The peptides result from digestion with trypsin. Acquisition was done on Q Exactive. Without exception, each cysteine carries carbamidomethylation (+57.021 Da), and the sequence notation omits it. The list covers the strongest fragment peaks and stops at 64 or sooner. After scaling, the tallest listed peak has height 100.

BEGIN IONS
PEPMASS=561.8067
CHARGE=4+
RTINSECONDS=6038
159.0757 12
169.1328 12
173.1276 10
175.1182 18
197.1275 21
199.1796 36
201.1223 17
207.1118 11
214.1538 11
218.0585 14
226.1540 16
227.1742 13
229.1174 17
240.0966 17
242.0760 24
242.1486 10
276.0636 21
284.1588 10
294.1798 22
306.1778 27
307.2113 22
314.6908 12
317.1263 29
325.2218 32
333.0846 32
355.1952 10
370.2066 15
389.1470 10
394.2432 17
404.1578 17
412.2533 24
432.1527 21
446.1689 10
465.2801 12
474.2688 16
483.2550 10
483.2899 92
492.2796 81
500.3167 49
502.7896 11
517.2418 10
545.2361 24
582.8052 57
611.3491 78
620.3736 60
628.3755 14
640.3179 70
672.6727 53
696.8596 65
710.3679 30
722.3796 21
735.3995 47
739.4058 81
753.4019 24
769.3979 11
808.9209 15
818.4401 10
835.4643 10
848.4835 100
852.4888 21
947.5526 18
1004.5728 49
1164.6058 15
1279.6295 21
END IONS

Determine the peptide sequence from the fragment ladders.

Charge 4+ and m/z 561.8067 put the neutral mass of the precursor at 2243.198 Da.

We read the y series from the C-terminus, starting from water plus a proton (19.018):
y2 294.1798: +275.1620 = a gap consistent with F + K
y4 492.2796: +198.0998 = a gap consistent with P + T
y5 620.3736: +128.0940 = K
y6 735.3995: +115.0259 = D
y7 848.4835: +113.0840 = L/I
y8 947.5526: +99.0691 = V
y9 1004.5728: +57.0202 = G
y10 1164.6058: +160.0330 = C(+57.02)
y11 1279.6295: +115.0237 = D
Remainder from the last y ion to MH+: 964.58 = residues not identified by this step

b-ion ladder, read starting at the N-terminus, from a single proton (1.007):
b2 226.1540: +225.1467 = a gap consistent with K + P
b3 325.2218: +99.0678 = V
b4 412.2533: +87.0315 = S
b5 483.2899: +71.0366 = A
b6 611.3491: +128.0592 = Q
b7 739.4058: +128.0567 = Q
b8 852.4888: +113.0830 = L/I

From b 852.4888, y 1279.6295 and the neutral mass: 113.09 = L/I

These steps get as far as [225.1467 Da]VSAQQLLDCGVLDK[198.0998 Da][275.1620 Da], leaving the gaps open. L stands for leucine or isoleucine, which have the same mass.

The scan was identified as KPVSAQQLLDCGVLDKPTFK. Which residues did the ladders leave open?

225.1467 Da is KP, whose residues add up to 225.148.
198.0998 Da is PT, whose residues add up to 198.100.
275.1620 Da is FK, whose residues add up to 275.163.
Whole peptide: calculated 2243.198 Da, measured 2243.198.

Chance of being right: 0.99
Labelled peaks: int. SA 159.08, int. PV-CO 169.13, int. PV 197.13, int. LL-CO 199.18, int. LD-CO 201.12, int. CG 218.06, b2 226.15, int. LL 227.17, int. LD 229.12, b5^2 242.15, int. DC 276.06, int. PVS 284.16, y2 294.18, b6^2 306.18, b3-H2O 307.21, int. CGV 317.13, b3 325.22, int. DCG 333.08, int. PVSA 355.20, b7^2 370.21, int. LDC 389.15, b4-H2O 394.24, b4 412.25, int. DCGV 432.15, int. LDCG 446.17, b5-H2O 465.28, y4-H2O 474.27, int. PVSAQ 483.26, b5 483.29, y4 492.28, y9^2 502.79, y10^2 582.81, b6 611.35, y5 620.37, y11^2 640.32, y12^2 696.86, b7-NH3 722.38, y6 735.40, b7 739.41, y13^2 753.40, y14-NH3^2 808.92, b8-NH3 835.46, y7 848.48, b8 852.49, y8 947.55, y9 1004.57, y10 1164.61, y11 1279.63